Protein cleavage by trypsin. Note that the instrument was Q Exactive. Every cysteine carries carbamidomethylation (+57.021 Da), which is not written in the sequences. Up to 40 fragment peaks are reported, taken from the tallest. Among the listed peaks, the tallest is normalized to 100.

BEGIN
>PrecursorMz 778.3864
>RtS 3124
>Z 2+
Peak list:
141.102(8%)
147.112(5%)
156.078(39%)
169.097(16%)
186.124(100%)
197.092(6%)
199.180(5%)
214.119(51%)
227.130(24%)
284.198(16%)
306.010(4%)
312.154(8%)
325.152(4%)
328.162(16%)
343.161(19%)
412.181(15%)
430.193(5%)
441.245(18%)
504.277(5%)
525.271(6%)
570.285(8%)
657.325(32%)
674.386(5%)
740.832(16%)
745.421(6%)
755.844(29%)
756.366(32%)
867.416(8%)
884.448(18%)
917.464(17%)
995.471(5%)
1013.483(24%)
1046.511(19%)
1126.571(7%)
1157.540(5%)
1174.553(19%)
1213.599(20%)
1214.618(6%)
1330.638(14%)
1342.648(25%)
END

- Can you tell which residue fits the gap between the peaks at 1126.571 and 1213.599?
  Difference 87.028, in line with serine (S) (residue mass 87.032).

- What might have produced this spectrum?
  NVESLEQVSELTAH [near certain]

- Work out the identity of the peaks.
  156.08,y1
328.16,y3
441.25,y4
570.29,y5
657.33,y6
884.45,y8
1013.48,y9
1126.57,y10
1213.60,y11
1342.65,y12
214.12,b2
343.16,b3
430.19,b4
867.42,y8-NH3
995.47,y9-H2O
197.09,b2-NH3
325.15,b3-H2O
412.18,b4-H2O
525.27,b5-H2O
186.12,a2

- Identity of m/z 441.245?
  m/z 441.245 corresponds to y4, i.e. the last 4 residues (LTAH), charge 1+.